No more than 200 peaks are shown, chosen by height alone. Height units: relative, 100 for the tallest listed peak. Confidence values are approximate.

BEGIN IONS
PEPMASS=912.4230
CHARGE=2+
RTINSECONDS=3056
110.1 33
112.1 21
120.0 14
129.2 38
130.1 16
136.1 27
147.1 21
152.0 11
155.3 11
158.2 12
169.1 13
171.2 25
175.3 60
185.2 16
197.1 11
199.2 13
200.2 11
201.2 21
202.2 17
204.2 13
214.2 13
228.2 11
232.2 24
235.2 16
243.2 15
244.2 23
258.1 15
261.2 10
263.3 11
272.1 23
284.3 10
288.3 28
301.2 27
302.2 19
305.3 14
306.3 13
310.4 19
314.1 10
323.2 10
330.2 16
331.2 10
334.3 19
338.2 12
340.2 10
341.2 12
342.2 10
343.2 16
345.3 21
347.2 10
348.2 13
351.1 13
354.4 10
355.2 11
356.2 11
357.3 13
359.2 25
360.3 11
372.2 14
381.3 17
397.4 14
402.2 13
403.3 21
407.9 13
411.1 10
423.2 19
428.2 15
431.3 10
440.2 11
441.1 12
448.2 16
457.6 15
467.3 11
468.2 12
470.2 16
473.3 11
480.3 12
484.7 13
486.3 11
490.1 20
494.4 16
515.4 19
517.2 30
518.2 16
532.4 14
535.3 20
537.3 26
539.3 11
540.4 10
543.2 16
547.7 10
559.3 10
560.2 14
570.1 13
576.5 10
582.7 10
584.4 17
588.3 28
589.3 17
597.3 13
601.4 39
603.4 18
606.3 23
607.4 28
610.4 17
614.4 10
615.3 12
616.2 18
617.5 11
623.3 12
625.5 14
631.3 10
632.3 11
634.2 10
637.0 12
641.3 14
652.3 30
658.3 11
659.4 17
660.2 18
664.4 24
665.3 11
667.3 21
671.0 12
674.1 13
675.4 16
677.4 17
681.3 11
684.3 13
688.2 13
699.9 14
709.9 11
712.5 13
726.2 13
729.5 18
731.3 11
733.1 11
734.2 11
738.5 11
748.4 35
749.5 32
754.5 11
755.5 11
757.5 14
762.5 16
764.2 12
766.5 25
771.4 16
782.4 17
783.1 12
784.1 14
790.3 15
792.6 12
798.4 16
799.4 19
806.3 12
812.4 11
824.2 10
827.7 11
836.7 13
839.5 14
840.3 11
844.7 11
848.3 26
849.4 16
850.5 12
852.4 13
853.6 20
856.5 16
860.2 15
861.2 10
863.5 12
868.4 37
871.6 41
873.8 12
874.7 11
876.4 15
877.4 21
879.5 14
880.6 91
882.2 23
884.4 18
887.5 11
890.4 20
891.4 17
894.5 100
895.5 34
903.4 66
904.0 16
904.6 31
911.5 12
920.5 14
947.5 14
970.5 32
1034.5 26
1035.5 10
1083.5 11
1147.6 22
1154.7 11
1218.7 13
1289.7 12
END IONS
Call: (+26)-SGYNSAALNGDM(ox)NQALR (0.90)
Calculated mass: 1822.8268 Da
Mass error: +2.5 ppm
Matched intensity: 17%
Bond coverage: 14 of 16
Neutral mass: 1822.831 Da
Interpreted peaks: immonium Y = 136.1 | b2 = 171.2 | y1 = 175.3 | y2 = 288.3 | b3 = 334.3 | y3 = 359.2 | b4-NH3 = 431.3 | b4 = 448.2 | b5 = 535.3 | b6-H2O = 588.3 | y5 = 601.4 | b6 = 606.3 | b7-H2O = 659.4 | b7-NH3 = 660.2 | b7 = 677.4 | y6 = 748.4 | b8 = 790.3 | y7 = 863.5 | precursor-H2O++ = 903.4 | y8 = 920.5 | y9 = 1034.5 | y9 isotope = 1035.5 | y10 = 1147.6 | y11 = 1218.7 | y12 = 1289.7

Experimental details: The digestion used trypsin. Run on Orbitrap Fusion Lumos. Fragment masses are of low resolution, good to about 0.5 m/z.